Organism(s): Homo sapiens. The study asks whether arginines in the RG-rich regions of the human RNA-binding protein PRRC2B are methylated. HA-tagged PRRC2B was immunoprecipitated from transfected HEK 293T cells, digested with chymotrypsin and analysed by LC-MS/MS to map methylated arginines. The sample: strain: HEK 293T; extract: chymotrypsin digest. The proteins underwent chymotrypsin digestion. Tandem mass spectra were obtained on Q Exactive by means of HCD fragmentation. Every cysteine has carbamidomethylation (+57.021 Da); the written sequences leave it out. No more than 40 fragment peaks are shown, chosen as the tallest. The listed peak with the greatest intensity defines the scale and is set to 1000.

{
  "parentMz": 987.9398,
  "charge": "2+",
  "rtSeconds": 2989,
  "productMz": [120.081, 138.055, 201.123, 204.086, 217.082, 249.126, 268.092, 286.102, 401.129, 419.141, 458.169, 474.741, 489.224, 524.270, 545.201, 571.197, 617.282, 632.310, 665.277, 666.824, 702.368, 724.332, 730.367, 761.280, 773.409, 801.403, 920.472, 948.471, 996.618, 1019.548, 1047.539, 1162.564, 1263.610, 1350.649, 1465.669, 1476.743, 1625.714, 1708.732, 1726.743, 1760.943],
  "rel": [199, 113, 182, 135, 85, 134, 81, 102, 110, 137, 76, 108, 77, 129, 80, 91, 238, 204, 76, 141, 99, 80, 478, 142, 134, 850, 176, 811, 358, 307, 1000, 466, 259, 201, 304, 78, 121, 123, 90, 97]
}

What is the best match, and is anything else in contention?
RSMNGALAFVDTSDCTVM [high, 99%]

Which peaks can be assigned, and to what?
imm F: 120.08
internal-TV: 201.12
internal-DT: 217.08
y2: 249.13
internal-DTSD: 419.14
b9++: 474.74
b4: 489.22
b10++: 524.27
b6: 617.28
b12++: 632.31
b13-H2O++: 666.82
a7: 702.37
b14-H2O++: 724.33
b7: 730.37
a8: 773.41
b8: 801.40
a9: 920.47
b9: 948.47
a10: 1019.55
b10: 1047.54
b11: 1162.56
b12: 1263.61
b13: 1350.65
b14: 1465.67
b15: 1625.71
b16-H2O: 1708.73
b16: 1726.74

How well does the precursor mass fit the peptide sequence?
Theory gives m/z 987.9395; the error is then +0.3 ppm.

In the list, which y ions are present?
y2.